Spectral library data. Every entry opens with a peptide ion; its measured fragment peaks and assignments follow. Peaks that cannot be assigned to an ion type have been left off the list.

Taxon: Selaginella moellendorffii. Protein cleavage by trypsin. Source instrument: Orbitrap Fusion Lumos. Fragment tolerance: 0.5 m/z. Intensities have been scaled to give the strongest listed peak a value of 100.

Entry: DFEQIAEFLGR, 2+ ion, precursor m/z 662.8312
[
232.21 = 10 "y2"
235.20 = 3 "a2"
263.15 = 4 "b2"
345.34 = 9 "y3"
392.30 = 7 "b3"
492.46 = 34 "y4"
493.46 = 6 "y4 M+1"
520.36 = 14 "b4"
521.35 = 3 "b4 M+1"
532.04 = 9 "y9^2+"
615.48 = 3 "b5-H2O"
616.44 = 8 "b5-NH3"
617.36 = 3 "b5-NH3 M+1"
621.55 = 32 "y5"
622.50 = 9 "y5 M+1"
633.47 = 53 "b5"
634.45 = 11 "b5 M+1"
654.19 = 10 "prec-H2O^2+"
674.51 = 3 "y6-H2O"
686.55 = 2 "b6-H2O"
687.56 = 3 "b6-NH3"
692.55 = 100 "y6"
693.58 = 28 "y6 M+1"
704.50 = 22 "b6"
705.48 = 6 "b6 M+1"
787.65 = 2 "y7-H2O"
805.68 = 31 "y7"
806.68 = 10 "y7 M+1"
815.59 = 3 "b7-H2O"
816.60 = 3 "b7-NH3"
833.56 = 28 "b7"
834.59 = 8 "b7 M+1"
933.72 = 22 "y8"
934.74 = 7 "y8 M+1"
980.65 = 17 "b8"
981.67 = 7 "b8 M+1"
1062.74 = 10 "y9"
1063.82 = 4 "y9 M+1"
1075.77 = 4 "b9-H2O"
1093.76 = 45 "b9"
1094.70 = 23 "b9 M+1"
1150.80 = 5 "b10"
1151.84 = 3 "b10 M+1"
]
Confidence: near certain, 99%

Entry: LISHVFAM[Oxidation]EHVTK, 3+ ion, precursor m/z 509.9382
[
434.78 = 13 "y11^3+"
484.43 = 5 "y4"
539.35 = 7 "y9^2+"
651.62 = 100 "y11^2+"
691.64 = 9 "b12^2+"
708.12 = 10 "y12^2+"
]
Confidence: near certain, 99%

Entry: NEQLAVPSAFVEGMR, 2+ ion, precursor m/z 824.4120
[
372.38 = 2 "b3"
485.48 = 3 "b4"
539.48 = 3 "b5-NH3"
556.52 = 7 "b5"
557.46 = 1 "b5 M+1"
591.54 = 1 "y5"
637.65 = 3 "b6-H2O"
638.59 = 13 "b6-NH3"
639.58 = 3 "b6-NH3 M+1"
655.60 = 25 "b6"
656.54 = 6 "b6 M+1"
703.24 = 2 "y13^2+"
910.76 = 1 "b9"
993.81 = 100 "y9"
994.72 = 35 "y9 M+1"
1092.81 = 17 "y10"
1093.80 = 6 "y10 M+1"
1156.88 = 1 "b11"
1163.88 = 11 "y11"
1164.87 = 5 "y11 M+1"
1276.97 = 3 "y12"
1277.93 = 1 "y12 M+1"
]
Confidence: near certain, 99%

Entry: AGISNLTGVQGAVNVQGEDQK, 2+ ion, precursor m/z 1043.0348
[
576.48 = 24 "y5"
687.49 = 27 "y6-NH3"
803.56 = 34 "y7"
813.67 = 27 "b9"
917.62 = 93 "y8"
918.65 = 54 "y8 M+1"
941.71 = 27 "b10"
942.68 = 18 "b10 M+1"
998.72 = 29 "b11 or y9-H2O"
1016.87 = 70 "y9"
1017.76 = 30 "y9 M+1"
1144.85 = 100 "y11"
1145.92 = 48 "y11 M+1"
1151.83 = 21 "b13-NH3"
1168.96 = 26 "b13"
1272.96 = 64 "y12"
1273.91 = 45 "y12 M+1"
1372.05 = 23 "y13"
1373.09 = 18 "y13 M+1"
1381.96 = 23 "b15"
1429.04 = 61 "y14"
1430.13 = 36 "y14 M+1"
1530.10 = 60 "y15"
1531.05 = 34 "y15 M+1"
]
Confidence: near certain, 99%